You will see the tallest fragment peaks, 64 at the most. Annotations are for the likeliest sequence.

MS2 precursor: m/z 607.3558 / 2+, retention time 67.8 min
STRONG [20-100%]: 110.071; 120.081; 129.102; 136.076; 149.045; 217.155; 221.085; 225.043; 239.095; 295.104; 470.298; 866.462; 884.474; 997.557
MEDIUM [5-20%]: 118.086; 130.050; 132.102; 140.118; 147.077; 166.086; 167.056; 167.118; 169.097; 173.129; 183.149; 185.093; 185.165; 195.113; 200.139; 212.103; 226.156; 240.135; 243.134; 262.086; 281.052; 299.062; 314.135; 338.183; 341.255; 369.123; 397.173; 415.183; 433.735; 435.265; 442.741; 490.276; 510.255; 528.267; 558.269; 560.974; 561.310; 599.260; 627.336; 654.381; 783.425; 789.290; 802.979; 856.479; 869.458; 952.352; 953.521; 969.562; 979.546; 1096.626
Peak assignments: 997.557: b9 | 884.474: b8 | 866.462: b8-H2O | 217.155: y2 | 470.298: b4 | 433.735: b8-H2O++ | 783.425: b7 | 979.546: b9-H2O | 528.267: int(PSETL) | 442.741: b8++ | 118.086: y1 | 969.562: a9 | 415.183: int(PSET) | 1096.626: b10 | 654.381: b6 | 341.255: b3 | 627.336: int(PSETLV) | 490.276: b9-H2O++ | 314.135: int(EPS) | 856.479: a8
Top hit: KVLEPSETLVV
Confidence in the match: 0.99
Next best: none found
Formula: C55H96N12O18 | Precursor error: +0.4 ppm | Cleavages seen: 7 of 10 | Organism: Homo sapiens | Precursor neutral mass: 1212.697 Da

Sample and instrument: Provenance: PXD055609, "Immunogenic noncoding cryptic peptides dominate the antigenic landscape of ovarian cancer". The sample was prepared from Homo sapiens. Experimental condition: clinical group: metastatic ovarian cancer; extract: HLA class I immunopeptidome. Peptides analyzed as is, no protease digest. Fragmentation was carried out by HCD, with Orbitrap Eclipse as the instrument.